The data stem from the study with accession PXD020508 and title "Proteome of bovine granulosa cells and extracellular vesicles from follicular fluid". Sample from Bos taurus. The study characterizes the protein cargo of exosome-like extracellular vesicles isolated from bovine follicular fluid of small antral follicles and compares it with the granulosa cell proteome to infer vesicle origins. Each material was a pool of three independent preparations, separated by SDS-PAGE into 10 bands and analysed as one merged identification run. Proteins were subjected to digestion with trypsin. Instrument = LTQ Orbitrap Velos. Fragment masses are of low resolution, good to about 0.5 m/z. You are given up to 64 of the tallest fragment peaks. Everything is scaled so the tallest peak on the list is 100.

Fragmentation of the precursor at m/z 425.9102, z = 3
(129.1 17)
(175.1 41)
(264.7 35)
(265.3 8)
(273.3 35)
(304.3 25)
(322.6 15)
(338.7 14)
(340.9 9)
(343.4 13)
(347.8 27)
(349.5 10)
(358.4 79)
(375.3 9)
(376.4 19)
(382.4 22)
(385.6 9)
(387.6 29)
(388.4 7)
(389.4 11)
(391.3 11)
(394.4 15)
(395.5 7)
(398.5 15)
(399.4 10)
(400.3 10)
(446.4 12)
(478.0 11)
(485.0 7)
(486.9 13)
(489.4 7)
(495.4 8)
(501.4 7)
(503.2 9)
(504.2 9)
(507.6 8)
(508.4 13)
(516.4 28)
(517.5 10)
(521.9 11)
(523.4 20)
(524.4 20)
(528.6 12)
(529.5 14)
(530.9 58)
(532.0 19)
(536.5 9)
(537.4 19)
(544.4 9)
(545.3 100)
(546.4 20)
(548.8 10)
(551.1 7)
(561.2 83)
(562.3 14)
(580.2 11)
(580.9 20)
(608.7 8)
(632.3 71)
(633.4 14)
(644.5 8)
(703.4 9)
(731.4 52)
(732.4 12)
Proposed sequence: RFAADAVKLER
Reliability: 0.99
Other possibilities: none
PTMs: none | Explained intensity: 49% | Bonds covered: 6 of 10 | Protein: Transaldolase (TALDO1, Q2TBL6) | Location: 314-324
Fragment assignments: {"175.1": "y1", "545.3": "y4", "273.3": "y4++", "644.5": "y5", "322.6": "y5++", "358.4": "y6++", "375.3": "b3", "446.4": "b4", "561.2": "b5", "632.3": "b6", "731.4": "b7", "129.1": "a1", "304.3": "b2 or y2", "478.0": "b9-H2O++ or y9-H2O++", "486.9": "y9++ or b9++", "546.4": "y4 M+1", "562.3": "b5 M+1", "633.4": "b6 M+1", "732.4": "b7 M+1"}